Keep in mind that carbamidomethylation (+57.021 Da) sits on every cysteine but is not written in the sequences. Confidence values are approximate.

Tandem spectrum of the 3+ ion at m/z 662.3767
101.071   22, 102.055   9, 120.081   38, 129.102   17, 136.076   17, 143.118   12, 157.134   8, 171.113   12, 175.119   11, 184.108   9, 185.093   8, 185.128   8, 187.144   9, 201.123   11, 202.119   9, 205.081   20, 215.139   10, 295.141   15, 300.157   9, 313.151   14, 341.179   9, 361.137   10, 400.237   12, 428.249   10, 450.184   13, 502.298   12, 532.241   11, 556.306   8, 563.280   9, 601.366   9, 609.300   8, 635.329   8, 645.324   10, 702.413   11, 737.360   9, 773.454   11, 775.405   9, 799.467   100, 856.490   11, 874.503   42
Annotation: 175.119 = y_1 +R; 502.298 = y_4 +DVL; 601.366 = y_5 +V; 702.413 = y_6 +T; 799.467 = y_7 +P; 400.237 = y_7++; 556.306 = y_10++ +PSQ; 773.454 = b_7; 874.503 = b_8 +T; 856.490 = b_8-H2O; 185.093 = internal PS; 187.144 = internal LT-CO; 201.123 = internal TV; 215.139 = internal LT; 295.141 = internal PSQ-H2O; 313.151 = internal PSQ; 101.071 = Imm-Q; 120.081 = Imm-F
Candidate: KVGFLDLTPSQPTVDVLR 0.90
Modifications: none
Molecular formula: C90H149N23O27
Bond coverage: 7 of 17
Neutral mass: 1984.108 Da
Peptide ends: one end was not made by the enzyme
Residues the ladder does not order: K1-L7, P9-Q11, D15-L17

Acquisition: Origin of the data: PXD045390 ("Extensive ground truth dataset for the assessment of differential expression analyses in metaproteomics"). The protease here was trypsin. Note that the data were acquired on Orbitrap Exploris 480 with HCD fragmentation.